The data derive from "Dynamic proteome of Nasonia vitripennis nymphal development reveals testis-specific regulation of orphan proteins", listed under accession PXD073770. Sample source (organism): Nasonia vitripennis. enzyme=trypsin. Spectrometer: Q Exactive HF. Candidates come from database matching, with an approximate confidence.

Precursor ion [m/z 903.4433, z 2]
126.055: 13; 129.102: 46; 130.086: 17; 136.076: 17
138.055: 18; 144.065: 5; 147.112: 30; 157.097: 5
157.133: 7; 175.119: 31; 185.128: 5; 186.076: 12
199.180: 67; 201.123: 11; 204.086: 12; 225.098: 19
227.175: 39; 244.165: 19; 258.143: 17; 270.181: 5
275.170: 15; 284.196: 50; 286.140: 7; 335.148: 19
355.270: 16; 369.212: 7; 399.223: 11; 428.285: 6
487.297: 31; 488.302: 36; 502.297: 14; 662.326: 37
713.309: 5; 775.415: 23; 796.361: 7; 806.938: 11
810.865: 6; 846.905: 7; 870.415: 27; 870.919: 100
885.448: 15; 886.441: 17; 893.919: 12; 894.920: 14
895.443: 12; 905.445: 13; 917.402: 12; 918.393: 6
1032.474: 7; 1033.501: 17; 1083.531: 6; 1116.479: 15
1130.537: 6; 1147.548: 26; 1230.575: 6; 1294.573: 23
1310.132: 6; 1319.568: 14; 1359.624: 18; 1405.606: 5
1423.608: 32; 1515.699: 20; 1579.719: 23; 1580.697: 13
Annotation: [(147.112, "y1"), (275.170, "y2"), (502.297, "y4"), (662.326, "y5"), (775.415, "y6"), (1033.501, "y8"), (1147.548, "y9"), (1294.573, "y10"), (1423.608, "y11"), (1579.719, "y13"), (846.905, "y14++"), (227.175, "b2"), (284.196, "b3"), (129.102, "y1-H2O"), (130.086, "y1-NH3"), (258.143, "y2-NH3"), (886.441, "y7-H2O"), (1230.575, "y10-CH4SO"), (1359.624, "y11-CH4SO"), (1405.606, "y11-H2O"), (1515.699, "y13-CH4SO"), (199.180, "a2"), (894.920, "p-NH3++"), (157.097, "int(GV)"), (270.181, "int(IGV)"), (286.140, "int(GVE)"), (399.223, "int(IGVE)")]
Candidate peptides:
* IIGVEM[+15.9949]NEELC[+57.0215]NLQK: 99%
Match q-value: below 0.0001 | Measured neutral mass: 1804.872 Da | Stretches of unproven order: N12-L13